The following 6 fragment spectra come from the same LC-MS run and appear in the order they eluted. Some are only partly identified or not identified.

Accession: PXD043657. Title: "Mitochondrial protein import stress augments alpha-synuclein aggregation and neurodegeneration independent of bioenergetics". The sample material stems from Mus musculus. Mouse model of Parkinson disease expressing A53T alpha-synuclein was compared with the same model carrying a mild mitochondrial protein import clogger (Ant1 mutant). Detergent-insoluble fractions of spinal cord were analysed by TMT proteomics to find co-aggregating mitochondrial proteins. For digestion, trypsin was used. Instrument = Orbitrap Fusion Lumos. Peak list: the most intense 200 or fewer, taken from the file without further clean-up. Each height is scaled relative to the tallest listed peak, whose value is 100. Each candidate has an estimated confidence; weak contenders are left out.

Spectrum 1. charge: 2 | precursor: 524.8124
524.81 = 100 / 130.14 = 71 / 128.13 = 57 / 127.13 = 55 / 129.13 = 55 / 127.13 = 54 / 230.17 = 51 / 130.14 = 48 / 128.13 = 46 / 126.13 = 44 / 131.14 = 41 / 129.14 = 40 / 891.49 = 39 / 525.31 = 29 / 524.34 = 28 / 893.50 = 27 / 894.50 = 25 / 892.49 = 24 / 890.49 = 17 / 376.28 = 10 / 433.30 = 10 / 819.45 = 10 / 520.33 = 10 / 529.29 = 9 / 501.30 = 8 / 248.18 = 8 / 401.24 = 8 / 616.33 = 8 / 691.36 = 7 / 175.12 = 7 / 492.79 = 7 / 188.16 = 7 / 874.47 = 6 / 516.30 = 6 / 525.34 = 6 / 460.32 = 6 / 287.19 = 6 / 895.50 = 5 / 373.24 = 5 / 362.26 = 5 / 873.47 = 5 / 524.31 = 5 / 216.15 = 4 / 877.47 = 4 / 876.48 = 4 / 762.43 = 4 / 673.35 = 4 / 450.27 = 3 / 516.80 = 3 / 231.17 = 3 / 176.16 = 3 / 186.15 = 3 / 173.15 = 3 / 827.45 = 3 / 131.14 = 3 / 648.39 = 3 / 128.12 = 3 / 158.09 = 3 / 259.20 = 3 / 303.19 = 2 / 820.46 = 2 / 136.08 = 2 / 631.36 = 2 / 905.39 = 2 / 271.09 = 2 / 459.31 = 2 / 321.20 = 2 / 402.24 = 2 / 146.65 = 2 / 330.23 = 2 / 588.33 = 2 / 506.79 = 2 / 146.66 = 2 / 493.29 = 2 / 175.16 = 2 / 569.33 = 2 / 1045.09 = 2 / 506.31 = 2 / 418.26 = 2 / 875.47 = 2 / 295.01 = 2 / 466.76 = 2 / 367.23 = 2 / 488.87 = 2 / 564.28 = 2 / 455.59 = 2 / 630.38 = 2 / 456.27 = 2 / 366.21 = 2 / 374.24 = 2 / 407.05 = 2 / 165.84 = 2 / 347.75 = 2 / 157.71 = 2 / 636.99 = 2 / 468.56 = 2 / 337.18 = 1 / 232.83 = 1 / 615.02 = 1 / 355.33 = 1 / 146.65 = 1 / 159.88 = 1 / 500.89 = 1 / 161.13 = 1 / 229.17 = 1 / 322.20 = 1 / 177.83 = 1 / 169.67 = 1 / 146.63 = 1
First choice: (tmt)-GGGGGTGK(tmt), probability 0.35
Measured neutral mass: 1047.610 Da
Peak annotations: 524.81 [prec 2+]; 130.14 [reporter]; 128.13 [reporter]; 127.13 [reporter]; 129.13 [reporter]; 127.13 [reporter]; 230.17 [whole tag]; 130.14 [reporter]; 128.13 [reporter]; 126.13 [reporter]; 131.14 [reporter]; 129.14 [reporter]; 525.31 [prec 2+ isotope]; 376.28 [y1]; 433.30 [y2]; 401.24 [b3]; 616.33 [b6]; 516.30 [prec-NH3 2+]; 287.19 [b1]; 373.24 [a3]; 762.43 [y7]; 673.35 [b7]; 516.80 [prec-NH3 2+ isotope]; 231.17 [whole tag isotope]; 131.14 [reporter]; 648.39 [y5]; 128.12 [reporter]; 259.20 [a1]; 631.36 [y5-NH3]; 402.24 [b3 isotope]; 588.33 [a6]; 630.38 [y5-H2O]; 374.24 [a3 isotope]

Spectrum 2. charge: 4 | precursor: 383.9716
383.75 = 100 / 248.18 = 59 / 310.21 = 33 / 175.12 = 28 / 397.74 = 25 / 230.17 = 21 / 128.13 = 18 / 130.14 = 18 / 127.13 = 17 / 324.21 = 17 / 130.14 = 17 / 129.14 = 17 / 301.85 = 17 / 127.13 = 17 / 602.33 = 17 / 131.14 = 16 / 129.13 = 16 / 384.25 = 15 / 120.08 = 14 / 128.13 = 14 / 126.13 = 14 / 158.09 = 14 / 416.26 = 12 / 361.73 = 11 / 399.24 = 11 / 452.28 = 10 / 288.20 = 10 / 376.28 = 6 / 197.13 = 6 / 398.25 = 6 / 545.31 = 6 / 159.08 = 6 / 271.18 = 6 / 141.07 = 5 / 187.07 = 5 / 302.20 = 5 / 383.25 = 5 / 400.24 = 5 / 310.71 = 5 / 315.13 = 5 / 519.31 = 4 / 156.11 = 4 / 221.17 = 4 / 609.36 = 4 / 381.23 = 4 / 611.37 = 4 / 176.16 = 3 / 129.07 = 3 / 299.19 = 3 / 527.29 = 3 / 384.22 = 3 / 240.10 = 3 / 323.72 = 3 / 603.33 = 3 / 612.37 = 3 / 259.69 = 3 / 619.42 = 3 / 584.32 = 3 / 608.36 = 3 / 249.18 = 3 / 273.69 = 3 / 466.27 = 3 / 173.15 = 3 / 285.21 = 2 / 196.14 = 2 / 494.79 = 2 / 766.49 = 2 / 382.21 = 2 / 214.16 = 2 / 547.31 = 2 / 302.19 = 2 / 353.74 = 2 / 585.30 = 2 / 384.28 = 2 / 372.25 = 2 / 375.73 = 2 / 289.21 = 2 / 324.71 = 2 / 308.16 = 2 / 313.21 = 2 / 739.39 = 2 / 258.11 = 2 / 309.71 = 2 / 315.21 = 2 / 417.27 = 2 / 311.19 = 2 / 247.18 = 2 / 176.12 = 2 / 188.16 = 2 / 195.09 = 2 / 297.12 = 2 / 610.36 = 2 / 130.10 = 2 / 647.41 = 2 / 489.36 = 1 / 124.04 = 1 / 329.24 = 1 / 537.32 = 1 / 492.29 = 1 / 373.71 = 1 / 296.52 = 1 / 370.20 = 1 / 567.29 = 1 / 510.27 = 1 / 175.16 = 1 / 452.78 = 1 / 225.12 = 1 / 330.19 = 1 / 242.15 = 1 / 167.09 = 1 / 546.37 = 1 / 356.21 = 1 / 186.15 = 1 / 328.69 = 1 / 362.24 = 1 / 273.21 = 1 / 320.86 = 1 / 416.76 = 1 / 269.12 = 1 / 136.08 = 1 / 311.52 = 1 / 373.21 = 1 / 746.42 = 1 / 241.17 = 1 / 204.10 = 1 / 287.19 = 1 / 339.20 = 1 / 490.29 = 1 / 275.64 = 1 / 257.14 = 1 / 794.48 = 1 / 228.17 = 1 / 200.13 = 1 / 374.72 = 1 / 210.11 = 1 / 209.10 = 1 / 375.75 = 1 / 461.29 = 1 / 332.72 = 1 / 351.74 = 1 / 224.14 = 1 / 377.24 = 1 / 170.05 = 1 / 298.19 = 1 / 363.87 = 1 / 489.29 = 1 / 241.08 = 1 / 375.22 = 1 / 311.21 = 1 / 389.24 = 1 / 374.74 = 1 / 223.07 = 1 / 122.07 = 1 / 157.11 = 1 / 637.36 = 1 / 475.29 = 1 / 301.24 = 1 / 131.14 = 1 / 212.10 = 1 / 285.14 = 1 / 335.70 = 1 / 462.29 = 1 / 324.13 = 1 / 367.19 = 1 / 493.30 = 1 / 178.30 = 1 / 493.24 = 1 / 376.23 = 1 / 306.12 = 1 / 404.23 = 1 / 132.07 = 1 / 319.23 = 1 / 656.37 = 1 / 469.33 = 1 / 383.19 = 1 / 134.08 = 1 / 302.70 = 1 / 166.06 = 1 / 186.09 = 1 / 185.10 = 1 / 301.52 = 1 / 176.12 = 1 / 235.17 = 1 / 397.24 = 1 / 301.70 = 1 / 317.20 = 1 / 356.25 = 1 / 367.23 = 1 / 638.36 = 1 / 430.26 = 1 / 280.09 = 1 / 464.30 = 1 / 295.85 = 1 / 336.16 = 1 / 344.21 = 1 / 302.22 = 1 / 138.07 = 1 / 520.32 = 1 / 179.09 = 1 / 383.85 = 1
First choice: (ac)-MLRK(tmt)MGEAVAR, probability 0.30
Measured neutral mass: 1531.857 Da
Peak annotations: 175.12 [y1]; 230.17 [whole tag]; 128.13 [reporter]; 130.14 [reporter]; 127.13 [reporter]; 130.14 [reporter]; 129.14 [reporter]; 127.13 [reporter]; 602.33 [y6]; 131.14 [reporter]; 129.13 [reporter]; 128.13 [reporter]; 126.13 [reporter]; 158.09 [y1-NH3]; 416.26 [y4]; 399.24 [y4-NH3]; 545.31 [y5]; 400.24 [y4-NH3 isotope]; 527.29 [y5-H2O]; 240.10 [internal-GEA-H2O]; 603.33 [y6 isotope]; 584.32 [y6-H2O]; 466.27 [b5 2+]; 494.79 [b6 2+]; 585.30 [y6-NH3]; 258.11 [internal-GEA]; 417.27 [y4 isotope]; 311.19 [b5 3+]; 176.12 [y1 isotope]; 330.19 [b6 3+]; 242.15 [internal-AVA]; 311.52 [b5 3+ isotope]; 373.21 [b7 3+]; 157.11 [y1-H2O]; 131.14 [reporter]

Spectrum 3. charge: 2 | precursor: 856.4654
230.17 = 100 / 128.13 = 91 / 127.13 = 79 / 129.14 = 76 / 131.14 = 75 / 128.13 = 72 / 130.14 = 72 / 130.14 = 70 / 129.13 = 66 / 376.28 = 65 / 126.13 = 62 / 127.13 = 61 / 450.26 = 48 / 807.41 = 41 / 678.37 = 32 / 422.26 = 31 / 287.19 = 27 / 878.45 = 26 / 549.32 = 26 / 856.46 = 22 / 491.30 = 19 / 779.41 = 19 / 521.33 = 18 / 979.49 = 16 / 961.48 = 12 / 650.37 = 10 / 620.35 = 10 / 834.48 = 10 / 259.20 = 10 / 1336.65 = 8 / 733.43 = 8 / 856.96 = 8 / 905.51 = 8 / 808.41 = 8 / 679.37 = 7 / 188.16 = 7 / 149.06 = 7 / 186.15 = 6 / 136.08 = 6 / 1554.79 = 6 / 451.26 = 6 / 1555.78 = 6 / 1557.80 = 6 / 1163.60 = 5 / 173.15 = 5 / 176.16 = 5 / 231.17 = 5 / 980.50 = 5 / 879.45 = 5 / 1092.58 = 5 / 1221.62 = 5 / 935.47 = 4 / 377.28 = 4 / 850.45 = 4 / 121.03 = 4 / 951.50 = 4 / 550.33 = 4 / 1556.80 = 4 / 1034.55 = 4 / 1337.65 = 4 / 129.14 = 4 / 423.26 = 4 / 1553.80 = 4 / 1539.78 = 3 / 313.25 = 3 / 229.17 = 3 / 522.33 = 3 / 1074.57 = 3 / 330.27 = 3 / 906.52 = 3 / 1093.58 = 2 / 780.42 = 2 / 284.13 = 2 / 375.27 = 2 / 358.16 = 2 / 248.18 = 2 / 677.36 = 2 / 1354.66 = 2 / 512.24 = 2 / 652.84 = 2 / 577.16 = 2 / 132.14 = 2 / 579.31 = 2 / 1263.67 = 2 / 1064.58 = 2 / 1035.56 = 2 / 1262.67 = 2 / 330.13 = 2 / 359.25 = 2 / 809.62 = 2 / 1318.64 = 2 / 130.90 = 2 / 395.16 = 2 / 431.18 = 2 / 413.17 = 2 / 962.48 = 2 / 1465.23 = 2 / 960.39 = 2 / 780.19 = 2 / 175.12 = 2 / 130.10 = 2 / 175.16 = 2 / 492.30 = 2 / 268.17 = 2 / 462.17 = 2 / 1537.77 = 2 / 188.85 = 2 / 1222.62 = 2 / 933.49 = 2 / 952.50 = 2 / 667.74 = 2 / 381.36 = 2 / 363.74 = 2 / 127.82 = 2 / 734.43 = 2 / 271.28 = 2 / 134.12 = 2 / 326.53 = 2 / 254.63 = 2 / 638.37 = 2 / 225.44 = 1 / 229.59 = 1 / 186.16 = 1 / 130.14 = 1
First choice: (tmt)-GYVEEATLEDK(tmt), probability 0.90
Theoretical neutral mass: 1710.9082 Da
Precursor mass error: +4.7 ppm
Explained intensity: 91%
Bonds covered: 10 of 10
Measured neutral mass: 1710.916 Da
Peak annotations: 230.17 [whole tag]; 128.13 [reporter]; 127.13 [reporter]; 129.14 [reporter]; 131.14 [reporter]; 128.13 [reporter]; 130.14 [reporter]; 130.14 [reporter]; 129.13 [reporter]; 376.28 [y1]; 126.13 [reporter]; 127.13 [reporter]; 450.26 [b2]; 807.41 [b5]; 678.37 [b4]; 422.26 [a2]; 287.19 [b1]; 878.45 [b6]; 549.32 [b3]; 856.46 [prec 2+]; 491.30 [y2]; 779.41 [a5]; 521.33 [a3]; 979.49 [b7]; 961.48 [b7-H2O]; 650.37 [a4]; 620.35 [y3]; 834.48 [y5]; 259.20 [a1]; 1336.65 [b10]; 733.43 [y4]; 856.96 [prec 2+ isotope]; 905.51 [y6]; 808.41 [b5 isotope]; 679.37 [b4 isotope]; 136.08 [imm(Y)]; 451.26 [b2 isotope]; 1163.60 [y8]; 231.17 [whole tag isotope]; 980.50 [b7 isotope]; 879.45 [b6 isotope]; 1092.58 [b8]; 1221.62 [b9]; 377.28 [y1 isotope]; 850.45 [a6]; 951.50 [a7]; 550.33 [b3 isotope]; 1034.55 [y7]; 1337.65 [b10 isotope]; 129.14 [reporter]; 423.26 [a2 isotope]; 522.33 [a3 isotope]; 1074.57 [b8-H2O]; 906.52 [y6 isotope]; 1093.58 [b8 isotope]; 780.42 [a5 isotope]; 358.16 [internal-VEE]; 132.14 [reporter isotope]; 1263.67 [y9 isotope]; 1064.58 [a8]; 1035.56 [y7 isotope]; 1262.67 [y9]; 330.13 [internal-EEA]; 359.25 [y1-NH3]; 1318.64 [b10-H2O]; 431.18 [internal-EEAT]; 962.48 [b7-H2O isotope]; 492.30 [y2 isotope]; 1222.62 [b9 isotope]; 952.50 [a7 isotope]; 734.43 [y4 isotope]; 130.14 [reporter]

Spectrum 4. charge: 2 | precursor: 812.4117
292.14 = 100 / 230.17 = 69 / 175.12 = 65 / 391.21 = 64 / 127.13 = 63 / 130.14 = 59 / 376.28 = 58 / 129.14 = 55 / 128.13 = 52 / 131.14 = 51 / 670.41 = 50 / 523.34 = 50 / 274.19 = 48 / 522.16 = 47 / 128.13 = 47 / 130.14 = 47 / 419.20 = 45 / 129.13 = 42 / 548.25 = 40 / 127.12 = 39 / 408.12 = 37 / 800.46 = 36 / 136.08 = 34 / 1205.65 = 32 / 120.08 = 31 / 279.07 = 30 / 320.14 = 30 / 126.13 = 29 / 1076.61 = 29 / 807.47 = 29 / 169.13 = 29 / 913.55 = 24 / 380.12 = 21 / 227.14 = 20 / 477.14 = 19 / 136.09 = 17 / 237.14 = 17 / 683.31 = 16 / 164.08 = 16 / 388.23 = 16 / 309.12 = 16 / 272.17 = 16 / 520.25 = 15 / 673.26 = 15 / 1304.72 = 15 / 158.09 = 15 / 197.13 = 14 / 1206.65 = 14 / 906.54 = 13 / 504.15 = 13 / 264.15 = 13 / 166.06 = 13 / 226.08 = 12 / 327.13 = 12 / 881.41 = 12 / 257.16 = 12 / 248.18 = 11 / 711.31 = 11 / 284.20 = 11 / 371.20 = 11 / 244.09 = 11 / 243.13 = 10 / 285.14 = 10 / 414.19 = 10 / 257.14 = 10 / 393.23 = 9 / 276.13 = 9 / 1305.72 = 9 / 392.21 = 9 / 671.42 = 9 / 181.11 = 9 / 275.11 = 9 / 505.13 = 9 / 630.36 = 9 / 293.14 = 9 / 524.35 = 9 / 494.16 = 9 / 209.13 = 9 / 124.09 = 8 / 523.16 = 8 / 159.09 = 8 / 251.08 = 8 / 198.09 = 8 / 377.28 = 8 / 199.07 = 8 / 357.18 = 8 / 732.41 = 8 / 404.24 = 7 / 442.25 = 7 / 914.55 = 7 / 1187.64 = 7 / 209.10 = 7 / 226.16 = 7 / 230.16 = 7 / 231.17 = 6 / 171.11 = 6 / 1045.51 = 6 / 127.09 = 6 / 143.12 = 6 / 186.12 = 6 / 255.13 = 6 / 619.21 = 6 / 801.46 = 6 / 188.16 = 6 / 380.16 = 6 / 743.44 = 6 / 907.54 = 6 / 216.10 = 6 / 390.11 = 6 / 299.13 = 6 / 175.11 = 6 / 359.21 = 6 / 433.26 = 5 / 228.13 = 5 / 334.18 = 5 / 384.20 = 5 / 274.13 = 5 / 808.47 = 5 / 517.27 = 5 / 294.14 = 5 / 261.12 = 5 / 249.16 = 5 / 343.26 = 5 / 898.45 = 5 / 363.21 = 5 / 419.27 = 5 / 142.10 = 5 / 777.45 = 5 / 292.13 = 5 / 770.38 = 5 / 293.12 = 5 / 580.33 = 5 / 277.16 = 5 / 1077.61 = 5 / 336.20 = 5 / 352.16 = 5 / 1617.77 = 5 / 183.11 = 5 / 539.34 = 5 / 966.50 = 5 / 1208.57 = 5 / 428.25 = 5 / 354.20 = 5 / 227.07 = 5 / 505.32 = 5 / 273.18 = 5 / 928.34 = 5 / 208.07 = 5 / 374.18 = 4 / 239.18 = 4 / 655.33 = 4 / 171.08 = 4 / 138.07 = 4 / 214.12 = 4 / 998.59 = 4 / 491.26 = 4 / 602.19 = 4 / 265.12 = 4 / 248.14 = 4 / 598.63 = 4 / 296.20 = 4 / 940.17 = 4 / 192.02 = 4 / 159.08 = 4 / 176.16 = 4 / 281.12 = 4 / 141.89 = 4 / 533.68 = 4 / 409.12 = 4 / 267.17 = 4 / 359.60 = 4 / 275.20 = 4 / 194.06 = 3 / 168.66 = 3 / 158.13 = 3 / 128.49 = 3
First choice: no peptide assigned
Measured neutral mass: 1622.809 Da

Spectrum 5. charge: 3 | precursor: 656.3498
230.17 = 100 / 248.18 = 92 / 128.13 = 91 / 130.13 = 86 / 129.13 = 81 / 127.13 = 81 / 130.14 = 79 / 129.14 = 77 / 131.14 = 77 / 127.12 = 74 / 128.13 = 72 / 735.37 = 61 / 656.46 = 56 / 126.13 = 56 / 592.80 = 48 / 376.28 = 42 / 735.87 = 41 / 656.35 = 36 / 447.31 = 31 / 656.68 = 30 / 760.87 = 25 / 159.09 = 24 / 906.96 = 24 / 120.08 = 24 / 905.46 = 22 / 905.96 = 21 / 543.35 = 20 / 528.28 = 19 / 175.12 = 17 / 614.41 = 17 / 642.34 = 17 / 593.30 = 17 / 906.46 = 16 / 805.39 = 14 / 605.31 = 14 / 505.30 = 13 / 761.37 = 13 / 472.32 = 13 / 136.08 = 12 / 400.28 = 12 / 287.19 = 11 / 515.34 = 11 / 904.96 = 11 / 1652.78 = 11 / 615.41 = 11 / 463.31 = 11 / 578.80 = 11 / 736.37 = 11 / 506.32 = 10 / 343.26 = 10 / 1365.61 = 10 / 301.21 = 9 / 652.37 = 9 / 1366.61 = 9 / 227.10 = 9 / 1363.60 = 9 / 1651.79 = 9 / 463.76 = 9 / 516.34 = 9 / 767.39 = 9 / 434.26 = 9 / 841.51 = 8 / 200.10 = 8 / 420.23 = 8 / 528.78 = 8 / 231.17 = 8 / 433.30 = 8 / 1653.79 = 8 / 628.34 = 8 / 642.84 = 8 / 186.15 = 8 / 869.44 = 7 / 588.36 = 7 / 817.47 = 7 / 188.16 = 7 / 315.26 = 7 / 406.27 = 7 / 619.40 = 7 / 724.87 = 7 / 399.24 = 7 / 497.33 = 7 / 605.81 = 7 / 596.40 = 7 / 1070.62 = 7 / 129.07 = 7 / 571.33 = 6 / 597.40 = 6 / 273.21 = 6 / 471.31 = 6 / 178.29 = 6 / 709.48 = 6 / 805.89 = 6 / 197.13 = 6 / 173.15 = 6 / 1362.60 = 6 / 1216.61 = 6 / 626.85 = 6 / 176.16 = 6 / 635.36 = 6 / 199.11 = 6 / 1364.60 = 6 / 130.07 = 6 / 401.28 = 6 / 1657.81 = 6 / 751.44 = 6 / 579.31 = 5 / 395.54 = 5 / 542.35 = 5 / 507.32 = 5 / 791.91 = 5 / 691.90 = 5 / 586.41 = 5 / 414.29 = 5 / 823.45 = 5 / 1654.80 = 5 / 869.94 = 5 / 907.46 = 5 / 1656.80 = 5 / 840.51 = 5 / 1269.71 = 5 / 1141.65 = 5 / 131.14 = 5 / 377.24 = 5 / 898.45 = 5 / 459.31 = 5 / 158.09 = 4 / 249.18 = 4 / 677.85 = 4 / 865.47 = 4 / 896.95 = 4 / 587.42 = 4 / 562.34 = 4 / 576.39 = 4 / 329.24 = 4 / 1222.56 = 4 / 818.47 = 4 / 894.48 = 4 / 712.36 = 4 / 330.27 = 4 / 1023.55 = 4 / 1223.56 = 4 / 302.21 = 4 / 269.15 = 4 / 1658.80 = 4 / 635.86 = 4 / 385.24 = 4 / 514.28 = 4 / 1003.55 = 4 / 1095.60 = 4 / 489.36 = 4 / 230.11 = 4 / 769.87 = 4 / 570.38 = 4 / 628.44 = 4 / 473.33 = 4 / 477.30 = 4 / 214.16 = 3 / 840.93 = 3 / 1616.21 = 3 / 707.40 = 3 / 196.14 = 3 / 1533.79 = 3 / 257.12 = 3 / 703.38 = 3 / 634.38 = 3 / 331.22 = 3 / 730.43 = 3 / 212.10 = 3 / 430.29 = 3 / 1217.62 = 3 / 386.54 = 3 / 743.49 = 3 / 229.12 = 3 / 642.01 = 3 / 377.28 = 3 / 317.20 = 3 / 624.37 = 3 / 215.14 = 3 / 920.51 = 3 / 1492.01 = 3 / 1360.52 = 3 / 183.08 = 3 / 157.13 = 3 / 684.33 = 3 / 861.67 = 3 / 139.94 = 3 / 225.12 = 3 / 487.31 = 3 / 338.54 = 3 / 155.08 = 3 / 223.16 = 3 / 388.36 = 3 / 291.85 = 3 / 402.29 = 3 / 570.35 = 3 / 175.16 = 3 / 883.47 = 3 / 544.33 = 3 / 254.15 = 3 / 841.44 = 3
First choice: unidentified
Measured neutral mass: 1966.028 Da

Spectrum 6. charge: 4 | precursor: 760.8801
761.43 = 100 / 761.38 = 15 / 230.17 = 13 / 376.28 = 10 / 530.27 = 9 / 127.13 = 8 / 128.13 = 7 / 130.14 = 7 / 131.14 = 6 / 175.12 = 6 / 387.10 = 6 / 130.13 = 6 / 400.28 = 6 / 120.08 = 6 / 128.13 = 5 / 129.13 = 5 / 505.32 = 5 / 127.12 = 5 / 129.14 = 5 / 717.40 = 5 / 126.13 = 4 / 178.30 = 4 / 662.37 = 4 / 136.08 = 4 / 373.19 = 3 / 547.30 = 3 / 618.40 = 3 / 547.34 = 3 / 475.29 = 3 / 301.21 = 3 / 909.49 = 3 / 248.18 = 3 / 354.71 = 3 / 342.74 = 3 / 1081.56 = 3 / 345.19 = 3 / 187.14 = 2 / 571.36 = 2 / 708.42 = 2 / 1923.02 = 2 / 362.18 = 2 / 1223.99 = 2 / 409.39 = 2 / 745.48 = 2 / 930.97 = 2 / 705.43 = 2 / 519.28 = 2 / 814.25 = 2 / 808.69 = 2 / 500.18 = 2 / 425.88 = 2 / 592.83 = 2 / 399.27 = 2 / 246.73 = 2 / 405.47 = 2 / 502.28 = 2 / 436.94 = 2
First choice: unassigned
Measured neutral mass: 3039.491 Da